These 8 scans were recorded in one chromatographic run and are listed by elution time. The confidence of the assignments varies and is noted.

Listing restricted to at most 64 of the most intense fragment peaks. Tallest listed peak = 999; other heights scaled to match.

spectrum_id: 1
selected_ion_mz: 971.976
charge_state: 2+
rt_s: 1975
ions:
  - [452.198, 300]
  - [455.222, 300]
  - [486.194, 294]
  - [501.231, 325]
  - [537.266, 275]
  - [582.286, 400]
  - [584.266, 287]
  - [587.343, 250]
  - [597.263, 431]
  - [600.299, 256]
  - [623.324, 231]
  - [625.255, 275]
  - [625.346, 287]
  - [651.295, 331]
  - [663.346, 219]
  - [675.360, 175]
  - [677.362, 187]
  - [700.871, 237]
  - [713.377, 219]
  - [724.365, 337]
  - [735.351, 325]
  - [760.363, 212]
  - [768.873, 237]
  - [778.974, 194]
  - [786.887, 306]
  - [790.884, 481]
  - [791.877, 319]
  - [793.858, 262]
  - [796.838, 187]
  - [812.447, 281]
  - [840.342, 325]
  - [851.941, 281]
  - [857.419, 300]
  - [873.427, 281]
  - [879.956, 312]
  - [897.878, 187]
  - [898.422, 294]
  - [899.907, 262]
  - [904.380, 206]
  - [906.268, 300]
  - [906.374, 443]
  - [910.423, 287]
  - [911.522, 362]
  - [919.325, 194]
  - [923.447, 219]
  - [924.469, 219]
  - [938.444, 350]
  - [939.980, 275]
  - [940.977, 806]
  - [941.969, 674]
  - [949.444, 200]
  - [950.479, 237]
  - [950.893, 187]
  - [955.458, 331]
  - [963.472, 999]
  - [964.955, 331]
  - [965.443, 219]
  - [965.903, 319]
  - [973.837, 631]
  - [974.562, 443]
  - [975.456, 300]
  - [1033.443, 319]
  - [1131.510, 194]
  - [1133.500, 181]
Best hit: DLGNTVIVVEHDEDIM[+15.9949]K (90%)
Calculated monoisotopic mass: 1941.9354 Da; Matched intensity: 21%
Assigned peaks: 963.47 p-NH3 2+ | 582.29 b(6)-H2O | 911.52 b(9) | 651.30 y(5) | 501.23 b(5) | 812.45 b(8) | 939.98 p-CH4SO 2+ | 600.30 b(6) | 768.87 b(14) 2+ | 713.38 b(7) | 760.36 b(14)-NH3 2+ | 1131.51 y(9)

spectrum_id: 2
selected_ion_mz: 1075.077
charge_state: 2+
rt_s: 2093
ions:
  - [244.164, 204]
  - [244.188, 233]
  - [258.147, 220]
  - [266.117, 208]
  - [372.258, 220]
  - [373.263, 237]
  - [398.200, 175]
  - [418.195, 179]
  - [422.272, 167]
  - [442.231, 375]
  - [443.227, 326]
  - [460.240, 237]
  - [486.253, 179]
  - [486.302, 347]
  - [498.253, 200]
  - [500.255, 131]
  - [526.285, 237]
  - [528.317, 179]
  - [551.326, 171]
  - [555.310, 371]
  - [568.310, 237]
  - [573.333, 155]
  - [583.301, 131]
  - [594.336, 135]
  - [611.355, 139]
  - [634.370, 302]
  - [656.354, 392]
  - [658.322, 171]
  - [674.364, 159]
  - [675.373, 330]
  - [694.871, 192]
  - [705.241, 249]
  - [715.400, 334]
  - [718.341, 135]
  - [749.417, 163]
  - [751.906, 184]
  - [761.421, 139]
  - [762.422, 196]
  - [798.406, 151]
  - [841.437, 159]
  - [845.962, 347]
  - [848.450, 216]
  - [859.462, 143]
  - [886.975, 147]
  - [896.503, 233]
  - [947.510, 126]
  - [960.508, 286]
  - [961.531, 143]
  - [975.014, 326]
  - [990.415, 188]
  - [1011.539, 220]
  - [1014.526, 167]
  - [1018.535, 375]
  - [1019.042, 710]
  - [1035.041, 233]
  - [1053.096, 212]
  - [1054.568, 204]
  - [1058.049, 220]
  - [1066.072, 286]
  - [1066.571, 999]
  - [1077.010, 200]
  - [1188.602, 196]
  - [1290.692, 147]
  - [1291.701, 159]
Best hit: LSGTTLTGQTIDLSQFNKPK (99%)
Calculated monoisotopic mass: 2148.1426 Da; Matched intensity: 47%
Assigned peaks: 1066.57 p-NH3 2+ | 1019.04 y(19) 2+ M+1 | 656.35 b(7)-H2O | 442.23 b(5)-H2O | 1018.54 y(19) 2+ | 555.31 b(6)-H2O | 486.30 y(4) | 975.01 y(18) 2+ | 960.51 b(10) | 1066.07 p-H2O 2+ | 460.24 b(5) | 258.15 b(3) | 372.26 y(3) | 848.45 y(7) | 244.16 y(2) | 1188.60 b(12) | 674.36 b(7) | 841.44 b(9)-H2O | 1291.70 y(11) M+1 | 573.33 b(6) | 886.98 y(16)-H2O 2+ | 1290.69 y(11) | 859.46 b(9) | 961.53 y(8) | 761.42 y(6)

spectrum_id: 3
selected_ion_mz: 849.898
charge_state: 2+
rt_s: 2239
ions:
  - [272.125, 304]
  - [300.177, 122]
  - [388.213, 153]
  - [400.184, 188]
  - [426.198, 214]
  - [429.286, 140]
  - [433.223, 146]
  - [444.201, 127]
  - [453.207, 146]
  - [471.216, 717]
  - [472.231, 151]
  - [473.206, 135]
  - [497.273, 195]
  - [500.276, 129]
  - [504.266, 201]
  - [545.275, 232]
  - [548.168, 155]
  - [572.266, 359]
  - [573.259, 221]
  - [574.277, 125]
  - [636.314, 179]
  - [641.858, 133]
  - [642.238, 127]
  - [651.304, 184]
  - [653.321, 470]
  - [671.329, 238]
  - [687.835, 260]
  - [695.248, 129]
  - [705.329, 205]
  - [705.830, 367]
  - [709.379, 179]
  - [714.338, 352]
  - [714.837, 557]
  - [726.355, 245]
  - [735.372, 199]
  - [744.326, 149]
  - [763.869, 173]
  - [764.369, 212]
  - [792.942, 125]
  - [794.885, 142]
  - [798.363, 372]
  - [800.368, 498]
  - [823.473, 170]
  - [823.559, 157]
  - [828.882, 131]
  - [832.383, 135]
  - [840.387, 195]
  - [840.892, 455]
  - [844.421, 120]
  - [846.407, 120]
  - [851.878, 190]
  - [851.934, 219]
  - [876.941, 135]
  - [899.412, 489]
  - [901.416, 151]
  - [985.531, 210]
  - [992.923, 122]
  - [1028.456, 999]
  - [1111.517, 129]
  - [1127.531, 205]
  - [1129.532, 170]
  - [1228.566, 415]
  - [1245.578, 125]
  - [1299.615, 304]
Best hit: GDVQATVETFM[+15.9949]EEVK (99%)
Calculated monoisotopic mass: 1697.7818 Da; Matched intensity: 57%; Protein match: DNA-binding protein HU (BB050_01085, A0A1G5AT11); Residues: 19-33
Assigned peaks: 1028.46 y(8) | 471.22 b(5) | 714.84 y(12) 2+ M+1 | 800.37 b(8) | 899.41 y(7) | 653.32 b(7)-H2O | 840.89 p-H2O 2+ | 1228.57 y(10) | 798.36 y(6) | 705.83 y(12)-NH3 2+ | 572.27 b(6) | 714.34 y(12) 2+ | 272.13 b(3) | 1299.62 y(11) | 671.33 b(7) | 764.37 y(13) 2+ M+1 | 705.33 y(12)-H2O 2+ | 1127.53 y(9) | 504.27 y(4) | 400.18 b(4) | 651.30 y(5) | 763.87 y(13) 2+ | 901.42 b(9) | 453.21 b(5)-H2O

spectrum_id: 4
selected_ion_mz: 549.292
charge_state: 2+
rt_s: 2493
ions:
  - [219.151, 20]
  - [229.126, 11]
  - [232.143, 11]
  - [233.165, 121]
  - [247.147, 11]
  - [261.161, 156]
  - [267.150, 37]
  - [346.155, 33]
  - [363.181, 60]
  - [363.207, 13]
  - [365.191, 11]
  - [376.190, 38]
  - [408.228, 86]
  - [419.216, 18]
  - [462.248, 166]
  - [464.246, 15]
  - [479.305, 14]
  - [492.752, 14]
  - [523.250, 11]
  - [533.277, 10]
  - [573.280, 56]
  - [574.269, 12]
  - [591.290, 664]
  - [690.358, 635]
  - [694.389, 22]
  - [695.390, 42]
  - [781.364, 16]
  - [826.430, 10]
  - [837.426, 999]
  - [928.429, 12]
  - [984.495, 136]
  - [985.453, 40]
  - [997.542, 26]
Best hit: LFFVEVMGR (99%)
Calculated monoisotopic mass: 1096.5739 Da; Matched intensity: 90%
Assigned peaks: 837.43 y(7) | 591.29 y(5) | 690.36 y(6) | 462.25 y(4) | 261.16 b(2) | 984.50 y(8) | 233.17 a(2) | 408.23 b(3) | 363.18 y(3) | 573.28 y(5)-H2O | 346.16 y(3)-NH3 | 419.22 y(7) 2+ | 492.75 y(8) 2+ | 574.27 y(5)-NH3 | 523.25 int FFVE

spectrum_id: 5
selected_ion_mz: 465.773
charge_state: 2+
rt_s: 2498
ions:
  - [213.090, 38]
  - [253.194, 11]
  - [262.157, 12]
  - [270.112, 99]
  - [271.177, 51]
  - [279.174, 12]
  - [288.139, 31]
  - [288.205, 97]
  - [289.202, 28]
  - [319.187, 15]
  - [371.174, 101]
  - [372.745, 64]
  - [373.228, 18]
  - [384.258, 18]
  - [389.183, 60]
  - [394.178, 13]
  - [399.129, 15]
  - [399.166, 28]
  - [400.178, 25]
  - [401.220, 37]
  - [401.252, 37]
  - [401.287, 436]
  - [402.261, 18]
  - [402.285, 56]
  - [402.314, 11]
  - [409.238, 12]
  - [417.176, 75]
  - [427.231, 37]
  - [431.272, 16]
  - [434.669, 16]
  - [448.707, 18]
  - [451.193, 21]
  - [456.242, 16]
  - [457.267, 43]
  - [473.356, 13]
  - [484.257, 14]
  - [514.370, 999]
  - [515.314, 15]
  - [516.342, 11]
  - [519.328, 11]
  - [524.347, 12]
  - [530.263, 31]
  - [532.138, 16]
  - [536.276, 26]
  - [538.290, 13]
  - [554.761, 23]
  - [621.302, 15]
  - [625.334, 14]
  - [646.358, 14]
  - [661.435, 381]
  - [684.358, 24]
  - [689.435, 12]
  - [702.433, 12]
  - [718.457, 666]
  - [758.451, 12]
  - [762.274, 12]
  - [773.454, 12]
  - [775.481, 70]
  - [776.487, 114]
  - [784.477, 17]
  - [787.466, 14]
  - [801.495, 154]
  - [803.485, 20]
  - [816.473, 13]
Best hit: TNSNILLR (70%); alternatively something unlisted (30%)
Assigned peaks: 514.37 y(4) | 401.29 y(3) | 288.21 y(2) | 417.18 b(4) | 389.18 a(4) | 271.18 y(2)-NH3 | 457.27 p-NH3 2+ | 530.26 b(5) | 399.17 b(4)-H2O | 384.26 y(3)-NH3 | 625.33 b(6)-H2O

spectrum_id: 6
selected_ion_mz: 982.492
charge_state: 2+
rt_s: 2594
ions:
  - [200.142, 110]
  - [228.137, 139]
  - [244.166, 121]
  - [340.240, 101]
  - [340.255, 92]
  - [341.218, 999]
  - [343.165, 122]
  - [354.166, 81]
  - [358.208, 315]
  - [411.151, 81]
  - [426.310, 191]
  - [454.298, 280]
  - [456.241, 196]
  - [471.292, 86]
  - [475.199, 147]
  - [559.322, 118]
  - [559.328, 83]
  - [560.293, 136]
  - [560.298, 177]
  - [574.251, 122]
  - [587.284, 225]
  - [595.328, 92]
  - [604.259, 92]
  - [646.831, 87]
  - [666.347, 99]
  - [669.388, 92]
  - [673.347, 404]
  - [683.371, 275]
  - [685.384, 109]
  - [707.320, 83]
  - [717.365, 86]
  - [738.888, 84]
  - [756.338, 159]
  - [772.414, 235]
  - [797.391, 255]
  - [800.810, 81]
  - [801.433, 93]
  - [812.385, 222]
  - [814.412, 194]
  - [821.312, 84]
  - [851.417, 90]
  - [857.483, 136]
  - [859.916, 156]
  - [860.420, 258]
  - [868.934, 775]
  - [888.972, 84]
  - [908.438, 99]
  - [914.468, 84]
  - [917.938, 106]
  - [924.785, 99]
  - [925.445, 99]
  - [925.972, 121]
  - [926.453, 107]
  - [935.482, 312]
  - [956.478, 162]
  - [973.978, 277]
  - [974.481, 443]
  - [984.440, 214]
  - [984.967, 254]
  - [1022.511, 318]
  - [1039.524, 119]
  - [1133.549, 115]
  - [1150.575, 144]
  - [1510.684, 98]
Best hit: NILLNDM[+15.9949]QAYVDSLNPK (99%)
Calculated monoisotopic mass: 1962.9721 Da; Matched intensity: 52%
Assigned peaks: 341.22 b(3) | 868.93 y(15) 2+ | 974.48 p-NH3 2+ M+1 | 673.35 y(6) | 358.21 y(3) | 935.48 y(8) | 454.30 b(4) | 973.98 p-NH3 2+ | 683.37 b(6) | 860.42 y(15)-NH3 2+ | 772.41 y(7) | 812.39 y(14) 2+ | 456.24 int LLND | 426.31 a(4) | 859.92 y(15)-H2O 2+ | 228.14 b(2) | 244.17 y(2) | 200.14 a(2) | 666.35 b(6)-NH3 | 1510.68 y(13) | 471.29 y(4)

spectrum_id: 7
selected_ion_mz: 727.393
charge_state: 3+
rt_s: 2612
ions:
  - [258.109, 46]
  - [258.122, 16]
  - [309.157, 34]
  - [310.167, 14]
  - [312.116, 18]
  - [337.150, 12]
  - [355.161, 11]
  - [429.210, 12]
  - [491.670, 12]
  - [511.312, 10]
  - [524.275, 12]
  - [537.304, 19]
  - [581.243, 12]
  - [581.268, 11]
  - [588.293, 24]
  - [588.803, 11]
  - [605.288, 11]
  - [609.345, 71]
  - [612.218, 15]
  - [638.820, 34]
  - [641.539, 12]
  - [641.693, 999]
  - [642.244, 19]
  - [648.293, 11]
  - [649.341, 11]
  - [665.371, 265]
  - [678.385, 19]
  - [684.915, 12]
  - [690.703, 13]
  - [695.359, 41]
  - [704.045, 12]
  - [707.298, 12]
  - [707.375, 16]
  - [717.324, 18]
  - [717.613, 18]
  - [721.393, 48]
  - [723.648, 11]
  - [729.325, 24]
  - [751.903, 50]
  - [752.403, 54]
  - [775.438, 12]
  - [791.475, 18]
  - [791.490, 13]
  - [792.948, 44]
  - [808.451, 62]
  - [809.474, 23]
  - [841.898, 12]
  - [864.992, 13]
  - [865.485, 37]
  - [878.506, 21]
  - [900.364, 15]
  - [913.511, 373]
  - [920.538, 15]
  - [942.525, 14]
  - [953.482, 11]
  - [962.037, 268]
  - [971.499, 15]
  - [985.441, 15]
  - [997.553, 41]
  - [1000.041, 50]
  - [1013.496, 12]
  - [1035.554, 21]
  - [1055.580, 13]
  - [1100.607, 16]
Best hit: ADAPPLLLITGDRELEMLGR (90%)
Calculated monoisotopic mass: 2179.1671 Da; Matched intensity: 74%
Assigned peaks: 641.69 y(17) 3+ | 913.51 y(16) 2+ | 962.04 y(17) 2+ | 665.37 y(18) 3+ | 808.45 y(14) 2+ | 752.40 y(13) 2+ M+1 | 751.90 y(13) 2+ | 721.39 p-H2O 3+ | 258.11 b(3) | 695.36 y(12) 2+ | 997.55 y(18) 2+ | 638.82 y(11) 2+ | 588.29 y(10) 2+ | 678.39 b(7) | 791.48 b(8) | 864.99 y(15) 2+ | 337.15 b(4)-H2O | 355.16 b(4)

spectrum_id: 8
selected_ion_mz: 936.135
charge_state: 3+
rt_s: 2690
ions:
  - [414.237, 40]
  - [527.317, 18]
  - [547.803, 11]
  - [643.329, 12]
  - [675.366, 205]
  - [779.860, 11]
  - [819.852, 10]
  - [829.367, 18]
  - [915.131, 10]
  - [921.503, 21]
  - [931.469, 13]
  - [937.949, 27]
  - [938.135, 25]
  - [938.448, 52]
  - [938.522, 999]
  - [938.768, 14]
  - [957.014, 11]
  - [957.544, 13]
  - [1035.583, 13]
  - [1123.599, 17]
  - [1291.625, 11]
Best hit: NIANMVVHSDMNM[+15.9949]LSVLDYAVNVLK (30%); alternatively NIANMVVHSDM[+15.9949]NMLSVLDYAVNVLK (25%); alternatively NIANM[+15.9949]VVHSDMNMLSVLDYAVNVLK (5%); alternatively something unlisted (40%)
Assigned peaks (top candidate): 921.50 y(8) | 643.33 b(6)

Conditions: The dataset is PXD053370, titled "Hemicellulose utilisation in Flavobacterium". Species sampled: Flavobacterium sp. F52. Sample details: material: whole cells; medium: minimal A medium with glucose. The digesting enzyme was trypsin. Which instrument? Orbitrap Fusion.